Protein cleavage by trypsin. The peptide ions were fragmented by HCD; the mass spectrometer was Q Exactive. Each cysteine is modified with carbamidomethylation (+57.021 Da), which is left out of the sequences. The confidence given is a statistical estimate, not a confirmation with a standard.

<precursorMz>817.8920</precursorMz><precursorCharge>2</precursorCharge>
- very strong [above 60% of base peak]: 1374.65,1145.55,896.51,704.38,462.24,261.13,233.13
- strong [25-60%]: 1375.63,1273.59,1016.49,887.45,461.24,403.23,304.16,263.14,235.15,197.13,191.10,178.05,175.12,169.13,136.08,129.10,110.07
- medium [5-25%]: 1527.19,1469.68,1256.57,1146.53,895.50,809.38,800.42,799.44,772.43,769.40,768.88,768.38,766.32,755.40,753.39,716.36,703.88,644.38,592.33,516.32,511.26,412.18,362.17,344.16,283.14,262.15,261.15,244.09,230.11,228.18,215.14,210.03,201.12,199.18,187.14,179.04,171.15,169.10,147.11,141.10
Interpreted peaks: [(175.12, "y1"), (197.13, "b2-CH4SO"), (233.13, "a2"), (261.13, "b2"), (304.16, "y2"), (344.16, "b3-H2O"), (362.17, "b3"), (403.23, "y3"), (516.32, "y4"), (644.38, "y5"), (755.40, "y6-NH3"), (772.43, "y6"), (809.38, "parent-NH3^2"), (887.45, "y7"), (1016.49, "y8"), (1145.55, "y9"), (1256.57, "y10-NH3"), (1273.59, "y10"), (1374.65, "y11")]
Leading candidate: M[Oxidation]LTQEEDQQLVER
Est. probability: 99%
PTMs: oxidation on M1 | Chemical formula: C66H111N19O27S | Calculated monoisotopic mass: 1633.7618 Da | Explained intensity: 39% | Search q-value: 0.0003 | Order not fixed by the main ion series: M1-L2